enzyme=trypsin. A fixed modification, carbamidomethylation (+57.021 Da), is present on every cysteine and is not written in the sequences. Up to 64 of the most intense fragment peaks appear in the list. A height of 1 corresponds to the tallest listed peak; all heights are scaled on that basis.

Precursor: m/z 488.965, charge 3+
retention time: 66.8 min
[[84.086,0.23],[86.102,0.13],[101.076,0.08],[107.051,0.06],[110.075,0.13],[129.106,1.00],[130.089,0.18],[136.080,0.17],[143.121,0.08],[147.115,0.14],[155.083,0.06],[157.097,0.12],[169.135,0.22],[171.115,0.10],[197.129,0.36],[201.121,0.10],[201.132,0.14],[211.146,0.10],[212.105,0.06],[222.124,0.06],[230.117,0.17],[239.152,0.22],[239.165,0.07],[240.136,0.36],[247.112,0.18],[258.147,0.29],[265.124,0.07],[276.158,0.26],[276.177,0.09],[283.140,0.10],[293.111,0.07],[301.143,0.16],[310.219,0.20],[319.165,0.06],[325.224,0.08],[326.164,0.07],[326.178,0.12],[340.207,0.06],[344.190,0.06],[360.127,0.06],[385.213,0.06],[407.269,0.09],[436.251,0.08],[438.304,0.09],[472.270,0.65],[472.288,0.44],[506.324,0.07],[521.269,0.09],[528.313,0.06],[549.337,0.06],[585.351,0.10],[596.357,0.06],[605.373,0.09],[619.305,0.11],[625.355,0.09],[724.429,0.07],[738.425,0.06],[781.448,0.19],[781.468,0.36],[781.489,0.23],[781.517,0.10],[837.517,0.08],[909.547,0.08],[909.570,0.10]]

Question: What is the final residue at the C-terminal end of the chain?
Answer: K, lysine.

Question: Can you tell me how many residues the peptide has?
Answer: 14 residues.

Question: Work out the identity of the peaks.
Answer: 147.12 -> y1 +K, 276.16 -> y2 +E, 472.27 -> y4 +PV, 585.35 -> y5 +I, 781.49 -> y7 +PV, 909.57 -> y8 +K, 605.37 -> y11²⁺ +ATQ, 157.10 -> b2 +GV, 781.45 -> b8, 258.15 -> y2-H2O, 596.36 -> y11-H2O²⁺, 325.22 -> int. KPV, 438.30 -> int. KPVI

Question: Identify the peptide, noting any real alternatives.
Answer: GVVATQKPVIPVEK - 0.99

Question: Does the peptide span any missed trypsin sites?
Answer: Missed cleavages: none.

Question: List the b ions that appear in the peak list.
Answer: b2 and b8.